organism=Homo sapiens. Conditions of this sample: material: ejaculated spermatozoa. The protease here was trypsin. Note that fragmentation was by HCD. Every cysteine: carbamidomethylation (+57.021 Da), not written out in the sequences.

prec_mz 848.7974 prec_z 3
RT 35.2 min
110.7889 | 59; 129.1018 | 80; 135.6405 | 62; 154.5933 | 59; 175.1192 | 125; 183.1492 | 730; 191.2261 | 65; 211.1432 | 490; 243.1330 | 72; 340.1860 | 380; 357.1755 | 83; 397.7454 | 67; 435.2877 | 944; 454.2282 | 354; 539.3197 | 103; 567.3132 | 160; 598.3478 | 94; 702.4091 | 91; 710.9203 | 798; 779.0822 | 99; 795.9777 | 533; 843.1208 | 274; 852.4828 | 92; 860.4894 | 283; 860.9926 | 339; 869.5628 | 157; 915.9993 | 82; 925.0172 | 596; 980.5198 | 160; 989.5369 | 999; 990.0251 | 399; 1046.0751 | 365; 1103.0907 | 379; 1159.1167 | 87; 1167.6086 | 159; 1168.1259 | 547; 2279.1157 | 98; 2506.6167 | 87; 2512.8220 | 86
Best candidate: PLENLEEEGLPKNPDLRIAQLR
Reliability: 99%
Chemical formula: C111H186N32O36 | Monoisotopic mass: 2543.3708 Da | Mass error: -0.1 ppm | Intensity explained: 83% | Bonds covered: 11 of 21 | Protein: 26S proteasome non-ATPase regulatory subunit 6 (PSMD6, Q15008) | Residues: 2-23 | Organism: Homo sapiens | Order not shown by the fragments: P1-L2, G9-L10, P11-K12, N13-D15, L16-L21
Peak annotations: {"y1+": 175.1192, "y7+": 869.5628, "y7++": 435.2877, "y10++": 598.3478, "y12++": 710.9203, "y14++": 795.9777, "y15++": 860.4894, "y16++": 925.0172, "y17++": 989.5369, "y18++": 1046.0751, "y19++": 1103.0907, "y20++": 1167.6086, "b2+": 211.1432, "b3+": 340.1860, "b4+": 454.2282, "b5+": 567.3132, "y12-NH3++": 702.4091, "y16-H2O++": 915.9993, "y17-H2O++": 980.5198, "y20-NH3++": 1159.1167, "a2+": 183.1492, "a5+": 539.3197, "p-NH3+++": 843.1208, "internal-LE": 243.1330, "internal-LEN": 357.1755, "y15++ iso1": 860.9926}